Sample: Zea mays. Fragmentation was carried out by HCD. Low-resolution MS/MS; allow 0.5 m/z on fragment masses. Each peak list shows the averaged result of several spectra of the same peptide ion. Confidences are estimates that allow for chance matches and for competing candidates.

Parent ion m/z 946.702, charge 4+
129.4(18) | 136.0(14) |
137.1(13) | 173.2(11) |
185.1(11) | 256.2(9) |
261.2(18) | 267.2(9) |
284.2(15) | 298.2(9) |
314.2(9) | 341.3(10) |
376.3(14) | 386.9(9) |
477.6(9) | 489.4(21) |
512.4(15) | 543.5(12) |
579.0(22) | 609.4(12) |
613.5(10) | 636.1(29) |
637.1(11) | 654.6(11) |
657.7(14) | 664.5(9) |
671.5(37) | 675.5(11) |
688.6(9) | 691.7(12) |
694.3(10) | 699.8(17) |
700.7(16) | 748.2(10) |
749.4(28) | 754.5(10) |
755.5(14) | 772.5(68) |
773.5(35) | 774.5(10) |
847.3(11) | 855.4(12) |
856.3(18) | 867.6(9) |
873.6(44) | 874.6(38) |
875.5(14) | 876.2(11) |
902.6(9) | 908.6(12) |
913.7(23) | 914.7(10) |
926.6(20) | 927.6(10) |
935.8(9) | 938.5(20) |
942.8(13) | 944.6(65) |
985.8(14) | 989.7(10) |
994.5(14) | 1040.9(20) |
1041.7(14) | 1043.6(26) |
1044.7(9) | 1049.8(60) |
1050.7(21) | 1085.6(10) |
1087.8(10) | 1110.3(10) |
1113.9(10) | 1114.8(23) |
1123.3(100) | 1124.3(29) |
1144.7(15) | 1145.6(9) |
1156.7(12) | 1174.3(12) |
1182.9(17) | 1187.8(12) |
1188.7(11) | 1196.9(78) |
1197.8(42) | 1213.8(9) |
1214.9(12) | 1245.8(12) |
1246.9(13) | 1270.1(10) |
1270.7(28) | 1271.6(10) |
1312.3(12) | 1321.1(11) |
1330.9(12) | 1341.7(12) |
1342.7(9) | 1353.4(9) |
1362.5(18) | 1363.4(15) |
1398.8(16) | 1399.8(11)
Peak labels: {"261.2": "y2", "376.3": "y3", "489.4": "y4", "543.5": "b9^2", "579.0": "b10^2", "636.1": "b11^2", "671.5": "b12^2", "675.5": "y5", "754.5": "b6 or y6-18", "755.5": "y6-17", "772.5": "y6", "773.5": "y6+i", "867.6": "b7", "873.6": "y7", "913.7": "b17^2", "926.6": "y8-18 or a8", "944.6": "y8", "985.8": "b19^2", "1043.6": "y9", "1044.7": "y9+i", "1049.8": "b20^2", "1085.6": "b9", "1123.3": "b21^2", "1144.7": "y10", "1145.6": "y10+i", "1156.7": "b10", "1187.8": "b22-18^2", "1196.9": "b22^2", "1245.8": "y11", "1270.1": "b23^2", "1270.7": "b11", "1271.6": "b11+i", "1341.7": "b12", "1342.7": "b12+i", "1398.8": "b13", "1399.8": "b13+i"}
Proposed peptide: HDRPFTLSMANAGPNTN(+0.98)GSQFFFTTVATPWLDNK
Posterior probability: 65%
Not ruled out: HDRPFTLSMANAGPN(+0.98)TNGSQFFFTTVATPWLDNK (30%)